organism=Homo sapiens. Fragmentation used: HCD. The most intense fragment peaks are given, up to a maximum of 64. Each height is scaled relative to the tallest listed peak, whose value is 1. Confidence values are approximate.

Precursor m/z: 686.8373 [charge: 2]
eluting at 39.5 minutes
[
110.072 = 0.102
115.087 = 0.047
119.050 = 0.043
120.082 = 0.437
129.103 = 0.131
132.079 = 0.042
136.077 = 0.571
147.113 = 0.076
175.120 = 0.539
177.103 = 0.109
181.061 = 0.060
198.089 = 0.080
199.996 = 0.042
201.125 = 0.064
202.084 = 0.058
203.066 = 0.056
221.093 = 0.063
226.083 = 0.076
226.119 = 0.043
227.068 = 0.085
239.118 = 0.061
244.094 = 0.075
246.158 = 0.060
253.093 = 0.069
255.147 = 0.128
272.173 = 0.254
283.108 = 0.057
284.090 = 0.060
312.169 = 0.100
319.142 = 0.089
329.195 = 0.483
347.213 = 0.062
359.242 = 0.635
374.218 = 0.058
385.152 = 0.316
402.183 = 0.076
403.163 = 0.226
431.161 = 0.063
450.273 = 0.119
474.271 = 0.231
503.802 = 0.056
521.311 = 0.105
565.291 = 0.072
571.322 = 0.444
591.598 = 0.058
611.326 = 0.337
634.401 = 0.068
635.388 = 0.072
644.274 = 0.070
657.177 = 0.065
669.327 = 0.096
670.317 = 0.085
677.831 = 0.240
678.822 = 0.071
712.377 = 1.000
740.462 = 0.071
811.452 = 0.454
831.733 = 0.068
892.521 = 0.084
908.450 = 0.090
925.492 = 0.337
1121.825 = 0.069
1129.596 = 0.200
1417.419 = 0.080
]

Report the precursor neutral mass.
1371.660 Da, which is the difference m/z − 1.00728 multiplied by 2.

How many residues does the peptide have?
The peptide has 12 residues.

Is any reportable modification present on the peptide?
No modification to report.

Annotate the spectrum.
ion	m/z
y1	175.120
y2	246.158
y3	359.242
y4	474.271
y5	611.326
y6	712.377
y7	811.452
y8	925.492
y10^2+	565.291
b2	244.094
b2-H2O	226.083
b2-NH3	227.068
b3-H2O	283.108
b3-NH3	284.090
b4-NH3	431.161
b6-NH3	644.274
precursor-H2O^2+	677.831
internal VT	201.125
internal TH	239.118
internal HD	253.093
internal GFN	319.142
H immonium	110.072
F immonium	120.082

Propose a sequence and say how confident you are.
QDGFNVTHDLAR
Confidence in the match: almost certain

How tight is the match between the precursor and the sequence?
theoretical_mz=686.8338; error=+5.0 ppm.